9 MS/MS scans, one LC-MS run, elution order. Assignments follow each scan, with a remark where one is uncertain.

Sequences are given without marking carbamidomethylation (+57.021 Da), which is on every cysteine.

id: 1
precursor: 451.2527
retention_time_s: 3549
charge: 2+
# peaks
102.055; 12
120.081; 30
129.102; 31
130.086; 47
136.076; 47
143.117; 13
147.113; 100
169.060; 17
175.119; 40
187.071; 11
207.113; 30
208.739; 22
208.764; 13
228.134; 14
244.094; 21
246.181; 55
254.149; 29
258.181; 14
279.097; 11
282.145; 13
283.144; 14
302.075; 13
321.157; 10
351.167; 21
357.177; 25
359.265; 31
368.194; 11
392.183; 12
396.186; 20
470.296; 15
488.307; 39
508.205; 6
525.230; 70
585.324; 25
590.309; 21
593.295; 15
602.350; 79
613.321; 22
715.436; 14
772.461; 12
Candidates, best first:
1. EGLNELVK - very strong
Modified residues: none
Marked peaks: 102.055 a1; 129.102 y1-H2O; 130.086 y1-NH3; 147.113 y1; 169.060 b2-H2O; 187.071 b2; 228.134 internal LN; 244.094 internal NE; 246.181 y2; 282.145 b3-H2O; 357.177 internal LNE; 359.265 y3; 396.186 b4-H2O; 470.296 y4-H2O; 488.307 y4; 525.230 b5-H2O; 585.324 y5-NH3; 602.350 y5; 715.436 y6; 772.461 y7

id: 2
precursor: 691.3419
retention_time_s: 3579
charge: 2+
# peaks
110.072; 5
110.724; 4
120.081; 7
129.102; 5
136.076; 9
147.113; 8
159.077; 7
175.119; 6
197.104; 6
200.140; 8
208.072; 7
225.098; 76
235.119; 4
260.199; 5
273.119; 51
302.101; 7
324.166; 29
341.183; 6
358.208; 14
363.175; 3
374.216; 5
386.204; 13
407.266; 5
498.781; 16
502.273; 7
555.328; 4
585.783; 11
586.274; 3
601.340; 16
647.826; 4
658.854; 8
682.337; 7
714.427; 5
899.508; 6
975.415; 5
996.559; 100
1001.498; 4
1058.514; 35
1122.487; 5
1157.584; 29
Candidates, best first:
1. SHVGTSYQDFIK - very strong
Modified residues: none
Marked peaks: 110.072 immonium H; 120.081 immonium F; 129.102 y1-H2O; 136.076 immonium Y; 147.113 y1; 197.104 a2; 225.098 b2; 260.199 y2; 324.166 b3; 363.175 b4-H2O; 407.266 y3; 647.826 y11²⁺; 682.337 precursor-H2O²⁺; 975.415 b9; 1001.498 y8; 1058.514 y9; 1122.487 b10; 1157.584 y10
Probably mixed in: SANLPANIVQAQR, 2+, precursor 691.38. Ions: 159.077 b2; 175.119 y1; 273.119 b3; 374.216 y3; 386.204 b4; 502.273 y4; 601.340 y5; 714.427 y6; 899.508 y8; 996.559 y9

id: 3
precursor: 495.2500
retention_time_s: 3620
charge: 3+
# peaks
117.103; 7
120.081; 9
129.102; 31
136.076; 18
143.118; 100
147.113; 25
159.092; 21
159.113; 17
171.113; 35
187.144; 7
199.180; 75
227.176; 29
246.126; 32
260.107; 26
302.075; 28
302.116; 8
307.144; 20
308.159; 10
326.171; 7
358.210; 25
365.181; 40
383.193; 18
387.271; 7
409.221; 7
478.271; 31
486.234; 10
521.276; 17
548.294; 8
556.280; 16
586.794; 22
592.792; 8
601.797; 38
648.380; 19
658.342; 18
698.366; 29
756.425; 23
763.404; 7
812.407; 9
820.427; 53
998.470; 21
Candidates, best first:
1. VCILGQDPYHGPK - strong
Modified residues: only the fixed ones
Marked peaks: 129.102 y1-H2O; 136.076 immonium Y; 147.113 y1; 260.107 b2; 556.280 y10²⁺; 698.366 y6; 998.470 y9
Probably mixed in: GLGDAVLM(ox)AK, 2+, precursor 495.77. Ions: 171.113 b2; 478.271 y4; 648.380 y6; 763.404 y7; 820.427 y8

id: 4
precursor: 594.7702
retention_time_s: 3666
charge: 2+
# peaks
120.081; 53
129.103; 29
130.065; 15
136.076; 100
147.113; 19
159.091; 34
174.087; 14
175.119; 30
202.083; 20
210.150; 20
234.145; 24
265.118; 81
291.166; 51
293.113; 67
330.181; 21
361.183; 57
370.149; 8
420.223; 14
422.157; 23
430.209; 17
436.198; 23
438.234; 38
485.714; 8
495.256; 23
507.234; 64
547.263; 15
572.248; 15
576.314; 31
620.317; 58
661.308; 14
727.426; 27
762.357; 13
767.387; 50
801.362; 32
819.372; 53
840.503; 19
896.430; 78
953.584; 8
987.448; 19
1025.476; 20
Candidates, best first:
1. YEEFLATCR - very strong
Modified residues: only the fixed ones
Marked peaks: 120.081 immonium F; 136.076 immonium Y; 175.119 y1; 265.118 a2; 293.113 b2; 422.157 b3; 436.198 y3; 507.234 y4; 620.317 y5; 767.387 y6; 896.430 y7; 1025.476 y8

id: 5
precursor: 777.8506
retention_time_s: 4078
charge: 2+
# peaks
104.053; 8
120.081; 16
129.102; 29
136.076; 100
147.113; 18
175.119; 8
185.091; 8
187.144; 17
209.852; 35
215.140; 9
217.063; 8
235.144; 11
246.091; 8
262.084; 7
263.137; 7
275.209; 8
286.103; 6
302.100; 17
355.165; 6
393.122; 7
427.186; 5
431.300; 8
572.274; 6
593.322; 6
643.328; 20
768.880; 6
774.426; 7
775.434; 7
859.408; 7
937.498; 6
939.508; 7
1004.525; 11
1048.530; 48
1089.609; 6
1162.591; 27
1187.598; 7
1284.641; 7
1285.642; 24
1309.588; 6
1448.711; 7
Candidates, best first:
1. MNM(ox)NPEQTAEFVK - moderate
2. M(ox)NMNPEQTAEFVK - very weak
The site of the modification is ambiguous.
Marked peaks (top candidate): 104.053 immonium M; 120.081 immonium F; 129.102 y1-H2O; 147.113 y1; 246.091 b2; 393.122 b3; 593.322 y5; 1048.530 y9; 1162.591 y10; 1309.588 y11
Probably mixed in: LTDSM(ox)M(ox)GIYPSYYEVDGVKK, 3+, precursor 776.70. Ions: 215.140 b2; 275.209 y2; 431.300 y4; 937.498 y8; 1187.598 y10; 1284.641 y11

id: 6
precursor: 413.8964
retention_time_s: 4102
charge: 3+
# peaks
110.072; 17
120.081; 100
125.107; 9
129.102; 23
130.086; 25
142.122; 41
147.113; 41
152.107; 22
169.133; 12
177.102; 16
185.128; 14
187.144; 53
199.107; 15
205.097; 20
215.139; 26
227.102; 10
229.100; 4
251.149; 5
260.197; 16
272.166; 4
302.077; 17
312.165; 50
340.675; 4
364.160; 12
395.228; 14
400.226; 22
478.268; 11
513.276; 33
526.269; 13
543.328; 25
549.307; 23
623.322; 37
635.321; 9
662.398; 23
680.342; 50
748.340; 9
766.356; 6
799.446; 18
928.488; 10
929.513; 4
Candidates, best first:
1. LTPEHLASMIK - very strong
Modified residues: none
Marked peaks: 110.072 immonium H; 129.102 y1-H2O; 130.086 y1-NH3; 147.113 y1; 187.144 a2; 215.139 b2; 260.197 y2; 364.160 internal PEH; 400.226 y7²⁺; 478.268 y4; 513.276 y9²⁺; 549.307 y5; 662.398 y6; 799.446 y7; 928.488 y8

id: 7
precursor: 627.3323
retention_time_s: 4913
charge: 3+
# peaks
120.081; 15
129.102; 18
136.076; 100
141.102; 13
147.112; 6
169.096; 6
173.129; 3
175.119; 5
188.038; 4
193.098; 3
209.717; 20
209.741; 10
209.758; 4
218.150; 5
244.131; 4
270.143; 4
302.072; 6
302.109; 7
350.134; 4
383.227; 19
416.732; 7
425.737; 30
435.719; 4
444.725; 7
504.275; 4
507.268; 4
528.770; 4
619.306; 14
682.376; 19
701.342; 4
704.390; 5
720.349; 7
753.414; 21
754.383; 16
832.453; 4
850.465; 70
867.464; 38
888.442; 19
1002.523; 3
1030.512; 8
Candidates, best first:
1. YKLEGYLYPATYTVAK - strong
Modified residues: none
Marked peaks: 129.102 y1-H2O; 136.076 immonium Y; 141.102 internal PA-CO; 147.112 y1; 169.096 internal PA; 218.150 y2; 270.143 internal PAT; 350.134 internal EGY; 416.732 y8-H2O²⁺; 425.737 y8²⁺; 507.268 y9²⁺; 682.376 y6; 753.414 y7; 754.383 b6; 832.453 y8-H2O; 850.465 y8; 867.464 b7

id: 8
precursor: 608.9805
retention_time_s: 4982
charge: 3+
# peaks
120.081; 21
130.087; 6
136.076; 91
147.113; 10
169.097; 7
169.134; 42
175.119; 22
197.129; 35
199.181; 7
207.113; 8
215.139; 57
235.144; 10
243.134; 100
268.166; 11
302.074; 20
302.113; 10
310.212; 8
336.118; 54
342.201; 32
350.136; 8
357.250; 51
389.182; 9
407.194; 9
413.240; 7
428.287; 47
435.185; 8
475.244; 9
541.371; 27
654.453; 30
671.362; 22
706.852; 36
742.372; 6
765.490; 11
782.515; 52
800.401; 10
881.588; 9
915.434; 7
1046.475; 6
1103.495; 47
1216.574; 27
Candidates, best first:
1. IEVAPVLGMDEPVHYR - very strong
Modified residues: none
Marked peaks: 136.076 immonium Y; 169.097 internal AP; 169.134 internal PV-CO; 175.119 y1; 197.129 internal PV; 215.139 a2; 243.134 b2; 268.166 internal VAP; 310.212 internal PVL; 342.201 b3; 413.240 b4; 475.244 y3; 671.362 y5; 706.852 y12²⁺; 742.372 y13²⁺; 800.401 y6; 915.434 y7; 1046.475 y8; 1103.495 y9; 1216.574 y10

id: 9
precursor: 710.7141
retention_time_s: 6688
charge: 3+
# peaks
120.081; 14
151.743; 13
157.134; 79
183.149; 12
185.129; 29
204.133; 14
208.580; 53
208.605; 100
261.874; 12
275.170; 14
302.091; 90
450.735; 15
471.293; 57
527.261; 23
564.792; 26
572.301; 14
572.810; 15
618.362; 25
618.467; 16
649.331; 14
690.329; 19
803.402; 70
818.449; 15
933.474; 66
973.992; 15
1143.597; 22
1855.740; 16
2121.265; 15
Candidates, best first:
1. ALPWDKYLPLDAEFPVAGK - strong
Modified residues: none
Marked peaks: 120.081 immonium F; 157.134 a2; 185.129 b2; 204.133 y2; 275.170 y3; 471.293 y5; 527.261 internal PWDK; 572.301 y11²⁺; 618.362 y6; 690.329 internal PWDKY; 818.449 y8; 933.474 y9; 1143.597 y11

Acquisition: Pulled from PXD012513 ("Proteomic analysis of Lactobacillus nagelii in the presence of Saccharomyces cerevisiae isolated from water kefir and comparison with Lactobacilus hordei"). Sample details: organism: Liquorilactobacillus hordei; strain: TMW 1.1822; material: whole culture cells; treatment: none (single culture); time: 10 hour; medium: water kefir medium. Proteins were proteolysed with trypsin. Instrument: Q Exactive HF; fragmentation: HCD.